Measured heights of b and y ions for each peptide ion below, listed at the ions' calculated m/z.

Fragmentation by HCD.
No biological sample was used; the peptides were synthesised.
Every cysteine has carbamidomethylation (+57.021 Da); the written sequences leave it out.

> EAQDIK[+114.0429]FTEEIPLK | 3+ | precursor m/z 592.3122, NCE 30
<147.113, 15> (y1)
<201.087, 6> (b2)
<260.197, 7> (y2)
<329.146, 2> (b3)
<357.250, 100> (y3)
<415.237, 6> (y7++)
<444.173, 7> (b4)
<470.334, 16> (y4)
<488.771, 3> (y8++)
<557.257, 4> (b5)
<599.376, 20> (y5)
<609.840, 23> (y9++)
<666.382, 5> (y10++)
<723.896, 4> (y11++)
<728.419, 41> (y6)
<787.925, 2> (y12++)
<799.394, 3> (b6)
<829.467, 41> (y7)
<976.535, 28> (y8)
<1218.673, 3> (y9)

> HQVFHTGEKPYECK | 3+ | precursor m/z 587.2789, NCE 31
<147.113, 32> (y1)
<266.125, 53> (b2)
<307.143, 80> (y2)
<325.164, 35> (b5++)
<348.655, 5> (y5++)
<365.193, 19> (b3)
<375.688, 26> (b6++)
<404.198, 8> (b7++)
<412.702, 11> (y6++)
<436.186, 8> (y3)
<468.720, 15> (b8++)
<477.223, 9> (y7++)
<505.734, 5> (y8++)
<512.262, 43> (b4)
<532.767, 33> (b9++)
<556.258, 28> (y9++)
<624.788, 16> (y10++)
<649.320, 15> (b5)
<662.825, 8> (b11++)
<696.302, 100> (y5)
<698.322, 21> (y11++)
<727.347, 31> (b12++)
<747.856, 36> (y12++)
<807.362, 16> (b13++)
<811.885, 34> (y13++)
<936.432, 9> (b8)
<953.440, 8> (y7)
<1010.461, 31> (y8)
<1111.509, 20> (y9)

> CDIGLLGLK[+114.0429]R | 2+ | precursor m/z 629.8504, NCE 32
<175.119, 8> (y1)
<276.065, 71> (b2)
<389.149, 19> (b3)
<407.269, 2> (y6++)
<417.257, 8> (y2)
<446.170, 19> (b4)
<492.322, 2> (y8++)
<530.341, 7> (y3)
<559.254, 9> (b5)
<587.362, 67> (y4)
<672.339, 2> (b6)
<700.446, 63> (y5)
<813.531, 22> (y6)
<870.552, 100> (y7)
<983.636, 28> (y8)
<1098.663, 4> (y9)

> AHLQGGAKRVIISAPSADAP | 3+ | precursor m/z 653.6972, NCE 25
<116.071, 60> (y1)
<187.108, 12> (y2)
<209.103, 5> (b2)
<322.187, 4> (b3)
<450.246, 2> (b4)
<557.257, 1> (y6)
<566.341, 2> (b11++)
<622.883, 4> (b12++)
<666.399, 2> (b13++)
<701.917, 22> (b14++)
<793.960, 6> (b16++)
<829.478, 7> (b17++)
<886.992, 60> (b18++)
<922.510, 100> (b19++)

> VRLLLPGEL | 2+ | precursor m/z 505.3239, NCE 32
<132.102, 24> (y1)
<256.177, 4> (b2)
<261.145, 3> (y2)
<318.166, 2> (y3)
<346.745, 1> (b6++)
<369.261, 2> (b3)
<375.255, 1> (b7++)
<415.219, 37> (y4)
<482.345, 19> (b4)
<528.303, 3> (y5)
<595.429, 100> (b5)
<749.503, 32> (b7)
<878.546, 43> (b8)

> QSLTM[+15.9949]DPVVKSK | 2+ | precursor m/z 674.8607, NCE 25
<147.113, 21> (y1)
<216.098, 16> (b2)
<234.145, 30> (y2)
<329.182, 19> (b3)
<362.240, 33> (y3)
<461.308, 9> (y4)
<567.315, 33> (y10++)
<610.831, 9> (y11++)
<657.429, 100> (y6)
<692.292, 42> (b6)
<772.456, 26> (y7)
<919.492, 19> (y8)
<987.482, 9> (b9)
<1020.539, 35> (y9)
<1133.623, 7> (y10)

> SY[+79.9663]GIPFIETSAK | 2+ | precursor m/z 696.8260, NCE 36
<147.113, 3> (y1)
<218.150, 3> (y2)
<305.182, 5> (y3)
<331.069, 51> (b2)
<388.090, 100> (b3)
<406.230, 15> (y4)
<446.742, 3> (y8++)
<501.174, 5> (b4)
<535.272, 13> (y5)
<648.356, 10> (y6)
<795.425, 5> (y7)
<892.477, 69> (y8)
<1062.583, 5> (y10)

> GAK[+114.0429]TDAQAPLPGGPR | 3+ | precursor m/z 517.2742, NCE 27
<129.066, 3> (b2)
<242.137, 23> (y5++)
<329.661, 9> (b6++)
<347.206, 18> (y7++)
<371.204, 6> (b3)
<382.724, 4> (y8++)
<386.215, 4> (y4)
<393.691, 13> (b7++)
<429.209, 7> (b8++)
<472.251, 2> (b4)
<477.736, 4> (b9++)
<483.267, 85> (y5)
<587.278, 4> (b5)
<596.352, 8> (y6)
<658.315, 16> (b6)
<693.404, 100> (y7)
<764.441, 15> (y8)
<786.374, 19> (b7)
<857.411, 23> (b8)
<1067.548, 4> (b10)

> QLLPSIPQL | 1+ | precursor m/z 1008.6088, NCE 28
<242.150, 20> (b2)
<260.160, 2> (y2)
<355.234, 46> (b3)
<357.213, 100> (y3)
<452.287, 3> (b4)
<470.297, 7> (y4)
<539.319, 25> (b5)
<652.403, 33> (b6)
<654.382, 45> (y6)
<767.466, 9> (y7)
<877.514, 2> (b8)

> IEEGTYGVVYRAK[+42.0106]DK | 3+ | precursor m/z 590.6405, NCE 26
<147.113, 1> (y1)
<243.134, 21> (b2)
<262.140, 1> (y2)
<372.177, 2> (b3)
<461.261, 1> (y7++)
<539.306, 7> (y9++)
<620.838, 8> (y10++)
<671.362, 5> (y11++)
<699.872, 28> (y12++)
<764.394, 100> (y13++)
<822.447, 2> (y6)
<828.915, 46> (y14++)
<921.515, 3> (y7)
<1077.605, 3> (y9)

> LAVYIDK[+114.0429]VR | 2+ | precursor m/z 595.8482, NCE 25
<175.119, 9> (y1)
<185.128, 55> (b2)
<274.187, 7> (y2)
<284.197, 38> (b3)
<372.722, 3> (y5++)
<447.260, 17> (b4)
<454.253, 18> (y6++)
<503.788, 49> (y7++)
<516.325, 11> (y3)
<539.306, 11> (y8++)
<560.344, 6> (b5)
<631.352, 62> (y4)
<675.371, 2> (b6)
<744.436, 73> (y5)
<907.500, 100> (y6)
<917.509, 2> (b7)
<1006.568, 32> (y7)
<1016.578, 3> (b8)
<1077.605, 7> (y8)

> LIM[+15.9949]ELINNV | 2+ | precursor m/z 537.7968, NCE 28
<118.086, 25> (y1)
<227.175, 12> (b2)
<232.129, 24> (y2)
<346.172, 12> (y3)
<374.211, 19> (b3)
<503.253, 64> (b4)
<616.337, 100> (b5)
<729.422, 32> (b6)
<843.464, 19> (b7)